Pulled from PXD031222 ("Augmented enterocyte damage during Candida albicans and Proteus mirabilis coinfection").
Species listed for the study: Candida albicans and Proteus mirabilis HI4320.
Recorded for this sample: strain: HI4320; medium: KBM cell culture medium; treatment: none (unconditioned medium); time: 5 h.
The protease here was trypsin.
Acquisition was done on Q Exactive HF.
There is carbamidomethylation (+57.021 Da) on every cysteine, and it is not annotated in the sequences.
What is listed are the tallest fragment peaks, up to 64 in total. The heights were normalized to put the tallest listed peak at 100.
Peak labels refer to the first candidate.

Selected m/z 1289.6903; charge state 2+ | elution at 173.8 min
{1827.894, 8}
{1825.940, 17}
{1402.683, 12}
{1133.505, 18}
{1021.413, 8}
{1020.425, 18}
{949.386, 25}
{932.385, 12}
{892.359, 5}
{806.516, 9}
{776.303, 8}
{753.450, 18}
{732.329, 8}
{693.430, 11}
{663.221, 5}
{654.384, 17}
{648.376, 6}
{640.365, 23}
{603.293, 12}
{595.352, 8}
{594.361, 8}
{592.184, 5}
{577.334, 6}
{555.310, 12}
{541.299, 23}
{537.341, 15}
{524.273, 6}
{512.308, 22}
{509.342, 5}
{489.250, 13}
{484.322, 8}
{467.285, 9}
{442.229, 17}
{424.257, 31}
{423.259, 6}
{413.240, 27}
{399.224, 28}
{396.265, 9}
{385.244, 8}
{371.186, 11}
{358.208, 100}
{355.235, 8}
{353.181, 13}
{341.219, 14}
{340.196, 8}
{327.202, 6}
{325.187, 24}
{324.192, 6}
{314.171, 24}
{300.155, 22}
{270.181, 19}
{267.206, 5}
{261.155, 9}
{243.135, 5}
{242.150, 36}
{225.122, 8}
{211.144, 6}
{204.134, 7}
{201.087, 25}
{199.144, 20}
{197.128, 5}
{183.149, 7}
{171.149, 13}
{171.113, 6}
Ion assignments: {"y2": 204.134, "y3": 261.155, "y4": 358.208, "y5": 489.250, "y6": 603.293, "y7": 732.329, "y8": 892.359, "y9": 949.386, "y10": 1020.425, "y11": 1133.505, "y14": 1402.683, "y18": 1825.940, "b2": 199.144, "b3": 270.181, "b4": 399.224, "b5": 512.308, "b6": 640.365, "b7": 753.450, "y4-H2O": 340.196, "a2": 171.149, "VA internal": 171.113, "LP-CO internal": 183.149, "AE internal": 201.087, "LP internal": 211.144, "EL-H2O internal": 225.122, "LQ internal": 242.150, "EL internal": 243.135, "VAE internal": 300.155, "AEL internal": 314.171, "PIN internal": 325.187, "INV internal": 327.202, "GVLA internal": 341.219, "LQL internal": 355.235, "VAEL internal": 413.240, "PINV internal": 424.257, "AELQ internal": 442.229, "PINVI internal": 537.341, "PINVIG internal": 594.361}
Leading candidate: VVAELQLPINVIGVLAGCENMPGGK (confidence 99%)
Calculated monoisotopic mass: 2577.3659 Da; Mass error: +0.1 ppm; Share of listed intensity explained: 75%; Bond coverage: 17 of 24; Order not shown by the fragments: P8-V11, I12-V14, G24-K25